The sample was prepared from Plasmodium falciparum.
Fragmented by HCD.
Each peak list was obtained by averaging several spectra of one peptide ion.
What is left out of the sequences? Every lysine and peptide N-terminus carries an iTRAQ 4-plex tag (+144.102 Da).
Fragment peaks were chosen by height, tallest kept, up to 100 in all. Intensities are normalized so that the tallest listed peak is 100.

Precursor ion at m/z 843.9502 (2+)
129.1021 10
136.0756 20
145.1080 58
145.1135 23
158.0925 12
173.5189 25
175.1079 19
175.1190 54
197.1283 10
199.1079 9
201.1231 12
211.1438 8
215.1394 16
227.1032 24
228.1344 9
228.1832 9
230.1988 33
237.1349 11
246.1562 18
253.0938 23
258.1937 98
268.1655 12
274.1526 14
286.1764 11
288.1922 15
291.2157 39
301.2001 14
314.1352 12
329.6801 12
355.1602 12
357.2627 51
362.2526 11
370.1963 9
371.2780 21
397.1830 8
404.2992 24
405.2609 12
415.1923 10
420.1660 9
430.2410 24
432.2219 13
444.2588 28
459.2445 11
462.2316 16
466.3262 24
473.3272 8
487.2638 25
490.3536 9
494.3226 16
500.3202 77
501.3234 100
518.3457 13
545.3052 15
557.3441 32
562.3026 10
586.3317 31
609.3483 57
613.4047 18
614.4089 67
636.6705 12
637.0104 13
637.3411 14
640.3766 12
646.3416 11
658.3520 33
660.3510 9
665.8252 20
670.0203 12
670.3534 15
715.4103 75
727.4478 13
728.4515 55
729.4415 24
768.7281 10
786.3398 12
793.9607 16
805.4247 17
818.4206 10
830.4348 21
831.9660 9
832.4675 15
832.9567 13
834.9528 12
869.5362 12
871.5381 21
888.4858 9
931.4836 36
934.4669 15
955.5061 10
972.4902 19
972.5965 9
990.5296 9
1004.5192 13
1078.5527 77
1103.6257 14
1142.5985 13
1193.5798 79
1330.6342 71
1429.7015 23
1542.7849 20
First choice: LVHDFTDAVIQER
Conf.: 0.99
Modified residues: only the fixed ones
Molecular formula: C72[13C]3H119N20[15N]O23
Theoretical neutral mass: 1685.8859 Da
Backbone bonds with an ion: 10 of 12
What each peak is:
145.11: tag ion
158.09: y1-17
175.12: y1
230.20: a1
258.19: b1
357.26: b2
415.19: y3-17
432.22: y3
466.33: a3
494.32: b3
545.31: y4
609.35: b4
665.83: y11^2
715.41: y6
830.43: y7
834.95: prec-18^2
931.48: y8
972.49: b7
1078.55: y9
1142.60: b9
1193.58: y10
1330.63: y11
1429.70: y12